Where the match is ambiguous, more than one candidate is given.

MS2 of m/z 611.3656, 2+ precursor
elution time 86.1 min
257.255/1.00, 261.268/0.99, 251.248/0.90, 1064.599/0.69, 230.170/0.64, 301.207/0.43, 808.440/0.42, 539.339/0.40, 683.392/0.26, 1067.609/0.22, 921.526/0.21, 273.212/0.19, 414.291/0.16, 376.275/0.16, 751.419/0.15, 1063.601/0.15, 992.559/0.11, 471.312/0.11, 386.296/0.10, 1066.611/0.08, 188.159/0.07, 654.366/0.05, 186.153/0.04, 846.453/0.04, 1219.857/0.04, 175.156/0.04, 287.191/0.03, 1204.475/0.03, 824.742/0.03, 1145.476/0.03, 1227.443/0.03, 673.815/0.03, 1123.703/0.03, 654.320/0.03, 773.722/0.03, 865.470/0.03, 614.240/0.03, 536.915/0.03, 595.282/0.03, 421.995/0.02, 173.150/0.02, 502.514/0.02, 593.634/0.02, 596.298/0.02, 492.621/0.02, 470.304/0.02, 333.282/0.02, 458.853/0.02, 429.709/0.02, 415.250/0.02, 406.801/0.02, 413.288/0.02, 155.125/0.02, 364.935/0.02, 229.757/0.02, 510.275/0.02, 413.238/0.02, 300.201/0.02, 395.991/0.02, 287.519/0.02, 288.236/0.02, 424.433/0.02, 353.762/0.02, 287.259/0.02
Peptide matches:
#1 [TMT6plex]-AIGPDYK[TMT6plex] - almost certain
Elemental formula: C51[13C]8H94N10[15N]2O15; Mass error: -0.3 ppm; Share of listed intensity explained: 39%; Backbone bonds with an ion: 6 of 6; From protein: Uncharacterized protein (MGAL_10B031643, A0A8B6FV73); Position in protein: 347-353
Assignments:
230.170 intact tag
273.212 a1
301.207 b1
376.275 y1
386.296 a2
414.291 b2
471.312 b3
539.339 y2
654.366 y3
683.392 b5
751.419 y4
808.440 y5
846.453 b6
921.526 y6

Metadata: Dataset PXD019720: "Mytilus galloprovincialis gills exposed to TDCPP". Sample organism: Mytilus galloprovincialis. Experimental condition: run type: fraction series; material: gills; mixed conditions: control, solvent control (acetone) and TDCPP 10 µg/L at 7 and 28 days; extract: high pH reversed-phase peptide fraction; fraction: fraction 4. Proteins were subjected to digestion with trypsin. MS used: LTQ Orbitrap Elite.